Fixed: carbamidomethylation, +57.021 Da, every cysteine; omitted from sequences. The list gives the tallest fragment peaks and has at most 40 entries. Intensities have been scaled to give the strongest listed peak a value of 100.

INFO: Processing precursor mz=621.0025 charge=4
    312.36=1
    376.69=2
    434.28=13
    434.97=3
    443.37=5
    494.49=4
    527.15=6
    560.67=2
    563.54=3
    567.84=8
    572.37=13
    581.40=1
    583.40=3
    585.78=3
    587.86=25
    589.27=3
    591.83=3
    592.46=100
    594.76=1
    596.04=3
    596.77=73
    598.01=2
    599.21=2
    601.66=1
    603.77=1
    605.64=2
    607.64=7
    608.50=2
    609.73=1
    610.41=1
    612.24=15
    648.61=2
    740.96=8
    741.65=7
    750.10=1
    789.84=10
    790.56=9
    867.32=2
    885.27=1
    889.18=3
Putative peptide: ERDHS[+79.9663]PTPSVFNS[+79.9663]DEERYR
ID confidence: low
Close rivals: ERDHS[+79.9663]PTPS[+79.9663]VFNSDEERYR (very low); ERDHSPT[+79.9663]PSVFNS[+79.9663]DEERYR (very low); ERDHS[+79.9663]PT[+79.9663]PSVFNSDEERYR (very low)
Localization is not certain.
From protein: Pre-mRNA 3'-end-processing factor FIP1 (Fip1l1, Q9D824)
Precursor neutral mass: 2479.981 Da
Peak labels (first sequence):
434.28,y6^2
741.65,y11^2
789.84,y12^2
527.15,y12^3
889.18,y14^2
740.96,y12-98^2
587.86,b15-98^3
596.77,prec-98^4

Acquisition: Sampled organism(s): Mus musculus. Sample conditions: material: secondary neurospheres (neural stem cells). Peptides were generated by digestion with trypsin. Acquisition was done on LTQ Orbitrap. Fragment masses are of low resolution, good to about 0.5 m/z.